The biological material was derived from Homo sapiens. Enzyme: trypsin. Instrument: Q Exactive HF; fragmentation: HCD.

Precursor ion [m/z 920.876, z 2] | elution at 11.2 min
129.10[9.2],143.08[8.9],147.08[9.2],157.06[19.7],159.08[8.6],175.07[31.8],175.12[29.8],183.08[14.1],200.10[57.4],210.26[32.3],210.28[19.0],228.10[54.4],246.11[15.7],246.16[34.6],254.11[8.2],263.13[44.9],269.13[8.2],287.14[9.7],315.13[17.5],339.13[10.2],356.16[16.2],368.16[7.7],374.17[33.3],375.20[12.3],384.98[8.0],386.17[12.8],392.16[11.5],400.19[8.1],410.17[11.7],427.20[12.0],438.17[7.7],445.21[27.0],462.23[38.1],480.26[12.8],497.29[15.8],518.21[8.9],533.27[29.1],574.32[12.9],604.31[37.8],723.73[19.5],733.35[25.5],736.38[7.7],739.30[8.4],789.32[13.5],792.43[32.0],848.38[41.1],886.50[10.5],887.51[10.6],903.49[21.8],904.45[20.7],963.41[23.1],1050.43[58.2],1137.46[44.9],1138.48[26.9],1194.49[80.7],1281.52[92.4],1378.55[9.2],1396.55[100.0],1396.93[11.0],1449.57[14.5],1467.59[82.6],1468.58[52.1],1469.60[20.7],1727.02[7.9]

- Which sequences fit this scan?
    SSAQADSGSSDDEAASEAR (confidence 99%)

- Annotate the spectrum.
  y(1) at 175.12, y(2) at 246.16, y(3) at 375.20, y(4) at 462.23, y(5) at 533.27, y(6) at 604.31, y(7) at 733.35, y(8) at 848.38, y(9) at 963.41, y(10) at 1050.43, y(11) at 1137.46, y(12) at 1194.49, y(13) at 1281.52, y(14) at 1396.55, y(15) at 1467.59, b(2) at 175.07, b(3) at 246.11, b(4) at 374.17, b(5) at 445.21, y(14)-H2O at 1378.55, y(15)-H2O at 1449.57, y(16)-H2O 2+ at 789.32, b(2)-H2O at 157.06, b(3)-H2O at 228.10, b(4)-H2O at 356.16, b(5)-H2O at 427.20, a(2) at 147.08, int(AA) at 143.08, int(SA) at 159.08, int(AQ) at 200.10, int(SAQ-H2O) at 269.13, int(SAQ) at 287.14, int(QAD) at 315.13, int(AQAD) at 386.17